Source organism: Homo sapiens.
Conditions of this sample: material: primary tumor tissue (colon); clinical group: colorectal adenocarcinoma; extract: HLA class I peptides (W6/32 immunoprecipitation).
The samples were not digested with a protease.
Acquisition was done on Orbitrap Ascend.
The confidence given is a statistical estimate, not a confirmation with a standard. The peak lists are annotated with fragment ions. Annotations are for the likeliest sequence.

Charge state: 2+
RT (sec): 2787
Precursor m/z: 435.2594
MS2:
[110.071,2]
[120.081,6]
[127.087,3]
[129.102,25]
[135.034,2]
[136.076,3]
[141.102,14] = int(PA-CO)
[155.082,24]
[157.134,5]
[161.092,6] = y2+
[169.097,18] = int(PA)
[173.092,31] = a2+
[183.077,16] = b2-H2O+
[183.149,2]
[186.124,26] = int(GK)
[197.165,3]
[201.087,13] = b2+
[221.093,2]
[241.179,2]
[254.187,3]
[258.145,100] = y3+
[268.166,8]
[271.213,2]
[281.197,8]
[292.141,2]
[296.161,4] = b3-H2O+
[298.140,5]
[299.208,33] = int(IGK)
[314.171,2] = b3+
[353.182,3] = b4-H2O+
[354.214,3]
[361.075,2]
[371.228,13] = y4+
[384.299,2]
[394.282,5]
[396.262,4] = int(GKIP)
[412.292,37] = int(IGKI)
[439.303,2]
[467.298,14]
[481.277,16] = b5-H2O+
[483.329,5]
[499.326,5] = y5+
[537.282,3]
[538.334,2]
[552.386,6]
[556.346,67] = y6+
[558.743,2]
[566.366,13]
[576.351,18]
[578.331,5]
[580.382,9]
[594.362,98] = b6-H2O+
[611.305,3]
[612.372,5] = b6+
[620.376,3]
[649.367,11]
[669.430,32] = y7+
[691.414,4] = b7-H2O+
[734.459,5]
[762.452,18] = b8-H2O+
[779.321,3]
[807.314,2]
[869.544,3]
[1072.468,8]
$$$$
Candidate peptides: {"EAIGKIPAA": "99%"}
PTMs: none
Chemical formula: C39H68N10O12
Theoretical neutral mass: 868.5018 Da
Precursor error: +2.8 ppm
Cleavages seen: 6 of 8
From protein: Coiled-coil domain-containing protein 14 (CCDC14, Q49A88)
Location: 862-870
Species: Homo sapiens
Precursor neutral mass: 868.504 Da
Stretches of unproven order: E1-A2